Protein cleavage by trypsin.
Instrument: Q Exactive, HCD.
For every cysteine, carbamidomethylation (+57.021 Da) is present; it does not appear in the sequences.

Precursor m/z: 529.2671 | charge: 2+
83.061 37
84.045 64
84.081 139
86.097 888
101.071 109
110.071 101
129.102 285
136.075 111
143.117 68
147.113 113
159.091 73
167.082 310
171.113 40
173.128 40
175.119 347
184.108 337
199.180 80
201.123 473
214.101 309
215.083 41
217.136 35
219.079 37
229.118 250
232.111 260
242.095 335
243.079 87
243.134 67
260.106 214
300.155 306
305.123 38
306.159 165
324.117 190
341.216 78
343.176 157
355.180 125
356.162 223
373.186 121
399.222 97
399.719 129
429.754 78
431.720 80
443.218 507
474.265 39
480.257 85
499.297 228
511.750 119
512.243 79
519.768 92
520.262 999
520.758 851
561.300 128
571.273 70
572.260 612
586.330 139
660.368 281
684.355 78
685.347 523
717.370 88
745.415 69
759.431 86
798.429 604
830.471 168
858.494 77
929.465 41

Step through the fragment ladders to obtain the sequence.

Precursor m/z = 529.2671, charge = 2+, neutral mass = 1056.520 Da.

The y ions, taken from the C-terminus, build up from water plus a proton (19.018):
y1 175.119: +156.101 = R
y2 306.159: +131.040 = M
y3 443.218: +137.059 = H
y4 572.260: +129.042 = perhaps E
y5 685.347: +113.087 = L/I
y6 798.429: +113.082 = L/I
y7 929.465: +131.036 = M
Between the last y ion and the whole peptide (MH+): 128.06 = Q

For the b series, read from the N-terminus and start from a proton (1.007):
b2 260.106: +259.099 = tentatively C(+57.02) + V, or M + Q, order unknown
b3 373.186: +113.080 = L/I

That gives QMLL[gap 129.042]HMR; these steps do not settle the rest. Read L as L or I.

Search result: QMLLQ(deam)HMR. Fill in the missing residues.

The gap of 129.042 is Q(deam), calculated 129.043.
Calculated mass 1056.521 Da; observed 1056.520 Da.

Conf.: 99%
Peak assignments:
m/z 84.045: imm(Q-NH3)
m/z 86.097: imm(L/I)
m/z 101.071: a1
m/z 110.071: imm(H)
m/z 175.119: y1
m/z 232.111: a2
m/z 242.095: b2-H2O
m/z 243.079: b2-NH3
m/z 243.134: int. LQ(deam)
m/z 260.106: b2
m/z 306.159: y2
m/z 343.176: y5^2
m/z 355.180: b3-H2O
m/z 356.162: b3-NH3
m/z 373.186: b3
m/z 399.719: y6^2
m/z 443.218: y3
m/z 520.262: prec-H2O^2
m/z 520.758: prec-NH3^2
m/z 572.260: y4
m/z 685.347: y5
m/z 798.429: y6
m/z 929.465: y7